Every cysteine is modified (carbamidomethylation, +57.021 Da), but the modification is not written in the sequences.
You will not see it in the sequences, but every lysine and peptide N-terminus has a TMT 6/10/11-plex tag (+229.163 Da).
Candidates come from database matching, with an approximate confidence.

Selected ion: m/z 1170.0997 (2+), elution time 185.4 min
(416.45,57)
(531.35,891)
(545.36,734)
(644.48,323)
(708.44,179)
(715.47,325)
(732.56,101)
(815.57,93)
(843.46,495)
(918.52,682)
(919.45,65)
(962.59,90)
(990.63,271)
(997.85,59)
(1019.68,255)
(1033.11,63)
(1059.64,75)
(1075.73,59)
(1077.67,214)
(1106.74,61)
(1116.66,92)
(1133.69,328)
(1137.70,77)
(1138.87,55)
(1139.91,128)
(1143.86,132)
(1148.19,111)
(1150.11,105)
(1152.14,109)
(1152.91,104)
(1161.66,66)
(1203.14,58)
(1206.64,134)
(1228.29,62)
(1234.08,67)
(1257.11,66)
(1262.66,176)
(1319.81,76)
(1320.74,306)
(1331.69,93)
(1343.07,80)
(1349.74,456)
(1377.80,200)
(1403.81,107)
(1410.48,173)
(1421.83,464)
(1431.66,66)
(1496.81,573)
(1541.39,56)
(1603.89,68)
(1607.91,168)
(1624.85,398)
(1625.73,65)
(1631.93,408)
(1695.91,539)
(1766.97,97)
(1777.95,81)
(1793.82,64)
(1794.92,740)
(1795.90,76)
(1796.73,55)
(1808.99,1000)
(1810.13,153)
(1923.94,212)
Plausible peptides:
#1 SVDLAQFSENTPLYPICR	0.99
Modifications: only the fixed ones
Calculated monoisotopic mass: 2338.1830 Da
Share of listed intensity explained: 84%
Backbone bonds with an ion: 12 of 17
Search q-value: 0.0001
From protein: Protein lin-37 homolog (LIN37, Q96GY3)
Species: Homo sapiens
Precursor neutral mass: 2338.185 Da
Annotated peaks: 416.45 b2 | 531.35 b3 | 545.36 y4 | 644.48 b4 | 708.44 y5 | 715.47 b5 | 815.57 a6 | 843.46 b6 | 918.52 y7 | 919.45 y7 M+1 | 962.59 a7 or y16^2+ | 990.63 b7 | 1019.68 y8 | 1059.64 b8-H2O | 1077.67 b8 | 1116.66 y9-NH3 | 1133.69 y9 | 1206.64 b9 | 1262.66 y10 | 1320.74 b10 | 1331.69 y11-H2O | 1349.74 y11 | 1403.81 b11-H2O | 1421.83 b11 | 1496.81 y12 | 1603.89 a13 | 1607.91 y13-NH3 | 1624.85 y13 | 1625.73 y13 M+1 | 1631.93 b13 | 1695.91 y14 | 1766.97 a14 | 1777.95 b14-NH3 | 1794.92 b14 | 1795.90 b14 M+1 | 1808.99 y15 | 1810.13 y15 M+1 | 1923.94 y16

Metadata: The sample was taken from Homo sapiens. The sample: run type: fraction series; strain: Jurkat; material: cells; health: T-cell acute lymphoblastic leukemia cell line; time: 4 hours; tmt channels: vehicle (DMSO) x3, ALV1 1 µM, ALV2 1 µM; fraction: 19. Enzyme used for proteolysis: trypsin. MS instrument: Orbitrap Fusion Lumos | fragmentation: CID. Fragment m/z values are accurate only to about 0.5.